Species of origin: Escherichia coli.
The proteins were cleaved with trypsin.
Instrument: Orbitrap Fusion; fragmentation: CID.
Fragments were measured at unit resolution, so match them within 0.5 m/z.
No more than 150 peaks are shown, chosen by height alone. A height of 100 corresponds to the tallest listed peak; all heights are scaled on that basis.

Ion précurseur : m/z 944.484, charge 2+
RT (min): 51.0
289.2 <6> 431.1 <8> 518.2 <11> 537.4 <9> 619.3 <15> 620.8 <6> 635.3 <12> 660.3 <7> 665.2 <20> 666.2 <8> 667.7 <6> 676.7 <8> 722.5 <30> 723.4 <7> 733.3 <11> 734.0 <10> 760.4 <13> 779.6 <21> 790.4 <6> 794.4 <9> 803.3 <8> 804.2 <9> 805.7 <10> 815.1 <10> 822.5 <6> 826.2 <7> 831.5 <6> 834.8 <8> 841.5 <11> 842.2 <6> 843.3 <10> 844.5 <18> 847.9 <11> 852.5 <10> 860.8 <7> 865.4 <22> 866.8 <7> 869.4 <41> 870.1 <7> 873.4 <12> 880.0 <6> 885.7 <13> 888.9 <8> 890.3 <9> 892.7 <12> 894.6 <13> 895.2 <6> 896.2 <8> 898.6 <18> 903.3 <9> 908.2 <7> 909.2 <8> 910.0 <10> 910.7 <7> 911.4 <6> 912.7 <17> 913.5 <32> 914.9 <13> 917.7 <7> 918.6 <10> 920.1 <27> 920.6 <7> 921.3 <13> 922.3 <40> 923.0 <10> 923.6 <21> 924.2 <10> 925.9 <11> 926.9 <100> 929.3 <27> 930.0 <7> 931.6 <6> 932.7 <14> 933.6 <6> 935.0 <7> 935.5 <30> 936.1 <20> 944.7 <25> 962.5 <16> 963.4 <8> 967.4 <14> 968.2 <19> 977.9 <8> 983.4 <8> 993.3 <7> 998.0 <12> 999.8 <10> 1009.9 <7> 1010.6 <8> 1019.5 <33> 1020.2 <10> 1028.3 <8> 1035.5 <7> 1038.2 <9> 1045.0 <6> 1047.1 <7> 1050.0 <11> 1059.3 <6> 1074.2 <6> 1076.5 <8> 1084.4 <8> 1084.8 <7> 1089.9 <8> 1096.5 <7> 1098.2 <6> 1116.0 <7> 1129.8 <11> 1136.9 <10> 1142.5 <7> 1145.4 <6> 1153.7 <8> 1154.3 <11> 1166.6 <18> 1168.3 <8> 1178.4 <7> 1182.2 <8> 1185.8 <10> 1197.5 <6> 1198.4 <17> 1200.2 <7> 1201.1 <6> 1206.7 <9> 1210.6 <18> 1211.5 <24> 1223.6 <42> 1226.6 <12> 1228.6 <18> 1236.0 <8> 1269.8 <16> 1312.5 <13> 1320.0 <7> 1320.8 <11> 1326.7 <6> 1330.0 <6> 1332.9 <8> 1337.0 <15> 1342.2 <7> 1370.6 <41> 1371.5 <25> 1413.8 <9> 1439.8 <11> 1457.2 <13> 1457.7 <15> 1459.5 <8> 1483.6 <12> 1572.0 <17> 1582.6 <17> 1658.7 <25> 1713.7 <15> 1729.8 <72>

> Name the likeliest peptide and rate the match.
[TMT6plex]-SNSFGFGGTNATLVMR (0.99)

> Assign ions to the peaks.
  619.3 y5
  804.2 y7
  962.5 y9
  1019.5 y10
  1166.6 y11
  1223.6 y12
  1370.6 y13
  1457.7 y14
  431.1 b2
  665.2 b4
  722.5 b5
  869.4 b6
  983.4 b8
  1084.4 b9
  1198.4 b10
  1269.8 b11
  1483.6 b13
  1582.6 b14
  1713.7 b15
  852.5 b6-NH3
  841.5 a6
  518.2 b3 or y4
  935.5 prec-H2O(2+)
  666.2 b4+i
  723.4 b5+i
  963.4 y9+i
  1371.5 y13+i